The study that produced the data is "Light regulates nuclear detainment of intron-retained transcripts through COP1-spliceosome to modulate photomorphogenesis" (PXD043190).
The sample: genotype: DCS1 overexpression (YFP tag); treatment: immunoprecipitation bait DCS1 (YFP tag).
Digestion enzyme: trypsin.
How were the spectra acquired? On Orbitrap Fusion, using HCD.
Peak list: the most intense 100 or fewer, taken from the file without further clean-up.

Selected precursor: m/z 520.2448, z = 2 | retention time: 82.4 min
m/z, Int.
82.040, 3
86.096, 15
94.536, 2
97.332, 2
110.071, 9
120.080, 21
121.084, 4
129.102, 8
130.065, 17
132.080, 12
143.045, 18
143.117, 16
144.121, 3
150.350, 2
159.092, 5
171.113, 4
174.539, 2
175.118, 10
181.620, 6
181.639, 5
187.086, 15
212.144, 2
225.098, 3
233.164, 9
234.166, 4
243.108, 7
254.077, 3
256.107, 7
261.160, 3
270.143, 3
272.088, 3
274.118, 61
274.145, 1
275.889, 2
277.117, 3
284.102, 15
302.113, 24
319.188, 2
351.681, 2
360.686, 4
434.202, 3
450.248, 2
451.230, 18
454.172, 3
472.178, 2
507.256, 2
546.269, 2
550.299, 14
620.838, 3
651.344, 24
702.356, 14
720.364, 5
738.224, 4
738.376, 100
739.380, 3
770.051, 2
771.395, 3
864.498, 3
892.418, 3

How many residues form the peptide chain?
Peptide length = 8 residues.

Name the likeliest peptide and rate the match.
  DWSTVFER: 0.98

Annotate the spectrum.
175.12 y1 +R; 451.23 y3 +FE; 550.30 y4 +V; 651.34 y5 +T; 738.38 y6 +S; 302.11 b2 +DW; 434.20 y3-NH3; 720.36 y6-H2O; 360.69 y6-H2O++; 284.10 b2-H2O; 472.18 b4-H2O; 274.12 a2; 277.12 int(FE); 120.08 immonium F; 159.09 immonium W; 121.08 immonium F M+1; 739.38 y6 M+1

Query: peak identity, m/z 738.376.
That's y6 at m/z 738.376, in other words the last 6 residues (STVFER), charge 1+.